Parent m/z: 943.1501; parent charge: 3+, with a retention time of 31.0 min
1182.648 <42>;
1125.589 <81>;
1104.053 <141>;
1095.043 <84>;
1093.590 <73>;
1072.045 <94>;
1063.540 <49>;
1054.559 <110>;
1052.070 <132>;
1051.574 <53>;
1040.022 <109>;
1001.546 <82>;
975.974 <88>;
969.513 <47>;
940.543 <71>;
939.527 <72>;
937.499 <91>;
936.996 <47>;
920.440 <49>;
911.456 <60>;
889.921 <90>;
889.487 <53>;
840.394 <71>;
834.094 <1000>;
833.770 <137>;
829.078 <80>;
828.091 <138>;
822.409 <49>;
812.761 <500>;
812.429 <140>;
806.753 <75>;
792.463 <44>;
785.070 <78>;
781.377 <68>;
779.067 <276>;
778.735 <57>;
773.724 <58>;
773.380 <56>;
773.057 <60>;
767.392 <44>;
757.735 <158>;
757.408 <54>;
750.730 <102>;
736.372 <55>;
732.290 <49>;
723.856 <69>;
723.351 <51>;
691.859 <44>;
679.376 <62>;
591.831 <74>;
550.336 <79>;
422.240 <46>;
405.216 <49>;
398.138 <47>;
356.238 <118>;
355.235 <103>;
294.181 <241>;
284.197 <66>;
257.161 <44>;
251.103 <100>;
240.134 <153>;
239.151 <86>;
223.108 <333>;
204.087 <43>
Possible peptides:
  LASGSYM[Oxidation]TKNVKYADKDFLEKQKF (prob. 0.90)
Molecular formula: C128H199N31O39S
Intensity explained: 15%
Protein's organism: Hermetia illucens
Neutral mass: 2826.428 Da
Stretches of unproven order: L1-M7, T8-K9, N10-D15, K23-F24
Marked peaks: 294.18 = y2 | 405.22 = y3-NH3 | 422.24 = y3 | 550.34 = y4 | 591.83 = y9²⁺ | 679.38 = y5 | 792.46 = y6 | 937.00 = y15²⁺ | 937.50 = y15²⁺ isotope | 939.53 = y7 | 1051.57 = y17²⁺ | 1054.56 = y8 | 1182.65 = y9

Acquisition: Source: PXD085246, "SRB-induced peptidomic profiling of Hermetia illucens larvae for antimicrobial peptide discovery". The sample was prepared from Hermetia illucens. The sample: material: whole larvae; time: fifth-instar larvae, 24 h after challenge; treatment: untreated control; extract: 8 M urea lysate, ultrafiltration filtrate (peptides). The workflow contained no protease digestion step. Mass spectrometer Q Exactive HF-X, fragmentation HCD.